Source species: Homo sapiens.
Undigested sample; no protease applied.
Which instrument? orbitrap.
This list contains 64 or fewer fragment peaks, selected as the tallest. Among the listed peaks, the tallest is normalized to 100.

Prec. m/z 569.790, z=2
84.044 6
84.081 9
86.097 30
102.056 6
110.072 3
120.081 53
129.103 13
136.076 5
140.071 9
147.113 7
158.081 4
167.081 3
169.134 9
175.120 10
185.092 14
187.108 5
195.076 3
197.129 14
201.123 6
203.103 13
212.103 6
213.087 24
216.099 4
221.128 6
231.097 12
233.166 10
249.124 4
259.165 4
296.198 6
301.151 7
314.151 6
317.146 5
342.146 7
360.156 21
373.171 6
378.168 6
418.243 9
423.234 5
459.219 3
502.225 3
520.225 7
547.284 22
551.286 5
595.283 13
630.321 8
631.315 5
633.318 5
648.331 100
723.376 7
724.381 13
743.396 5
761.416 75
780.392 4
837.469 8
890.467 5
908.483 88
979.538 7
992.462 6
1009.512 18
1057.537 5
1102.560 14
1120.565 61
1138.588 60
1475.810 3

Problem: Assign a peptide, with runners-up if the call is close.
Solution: ETFLTERDK (0.99)

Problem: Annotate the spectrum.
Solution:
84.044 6 imm E-H2O
84.081 9 imm K-NH3
86.097 30 imm L/I
102.056 6 a1
110.072 3 ?
120.081 53 imm F
129.103 13 y1-H2O
136.076 5 ?
140.071 9 ?
147.113 7 y1
158.081 4 ?
167.081 3 ?
169.134 9 ?
175.120 10 ?
185.092 14 ?
187.108 5 ?
195.076 3 ?
197.129 14 ?
201.123 6 ?
203.103 13 a2
212.103 6 ?
213.087 24 b2-H2O
216.099 4 ?
221.128 6 internal TF-CO
231.097 12 b2
233.166 10 ?
249.124 4 internal TF
259.165 4 ?
296.198 6 ?
301.151 7 ?
314.151 6 ?
317.146 5 ?
342.146 7 ?
360.156 21 b3-H2O
373.171 6 ?
378.168 6 b3
418.243 9 y3
423.234 5 ?
459.219 3 ?
502.225 3 internal TERD
520.225 7 ?
547.284 22 y4
551.286 5 ?
595.283 13 ?
630.321 8 y5-H2O
631.315 5 ?
633.318 5 ?
648.331 100 y5
723.376 7 ?
724.381 13 ?
743.396 5 ?
761.416 75 y6
780.392 4 ?
837.469 8 ?
890.467 5 y7-H2O
908.483 88 y7
979.538 7 ?
992.462 6 b8
1009.512 18 ?
1057.537 5 ?
1102.560 14 ?
1120.565 61 ?
1138.588 60 ?
1475.810 3 ?
Likely interfering peptide: GTAALKGDFTR (2+, m/z 568.81): y1 175.120, b4 301.151, y3 423.234, y5 595.283, y6 723.376